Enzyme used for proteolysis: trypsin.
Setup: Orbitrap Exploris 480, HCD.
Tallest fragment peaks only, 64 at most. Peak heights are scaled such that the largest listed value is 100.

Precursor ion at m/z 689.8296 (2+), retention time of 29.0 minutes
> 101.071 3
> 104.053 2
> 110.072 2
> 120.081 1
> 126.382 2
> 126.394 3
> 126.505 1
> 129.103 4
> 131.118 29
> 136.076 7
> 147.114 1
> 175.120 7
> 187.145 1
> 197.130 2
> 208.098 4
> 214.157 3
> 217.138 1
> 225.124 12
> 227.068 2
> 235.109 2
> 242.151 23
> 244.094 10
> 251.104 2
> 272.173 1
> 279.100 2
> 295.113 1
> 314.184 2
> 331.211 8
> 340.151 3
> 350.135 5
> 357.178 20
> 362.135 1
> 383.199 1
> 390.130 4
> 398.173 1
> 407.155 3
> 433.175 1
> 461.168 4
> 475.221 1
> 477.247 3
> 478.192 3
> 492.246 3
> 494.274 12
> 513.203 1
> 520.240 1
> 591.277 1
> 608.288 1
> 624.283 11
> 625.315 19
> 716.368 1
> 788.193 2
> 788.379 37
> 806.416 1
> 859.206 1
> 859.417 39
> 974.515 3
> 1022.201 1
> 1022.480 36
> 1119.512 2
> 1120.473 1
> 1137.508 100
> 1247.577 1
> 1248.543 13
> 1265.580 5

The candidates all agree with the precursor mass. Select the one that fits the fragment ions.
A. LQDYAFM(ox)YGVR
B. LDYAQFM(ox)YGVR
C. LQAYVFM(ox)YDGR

Option: A; peptide: LQDYAFM(ox)YGVR.

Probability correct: 99%
Labelled peaks: 1137.51: y9 | 859.42: y7 | 788.38: y6 | 1022.48: y8 | 242.15: b2 | 357.18: b3 | 1248.54: y10-NH3 | 494.27: y4 | 225.12: b2-NH3 | 624.28: y5-NH3 | 244.09: int(QD) | 331.21: y3 | 175.12: y1 | 136.08: imm(Y) | 350.14: int(DYA) | 340.15: b3-NH3 | 407.16: int(QDY) | 477.25: y4-NH3 | 214.16: a2 | 478.19: int(QDYA) | 492.25: a4 | 101.07: imm(Q) | 279.10: int(DY) | 235.11: int(YA) | 314.18: y3-NH3 | 104.05: imm(M) | 251.10: int(DY-CO) | 120.08: imm(F) | 591.28: b5 | 1120.47: y9-NH3 | 520.24: b4 | 295.11: int(FM(ox))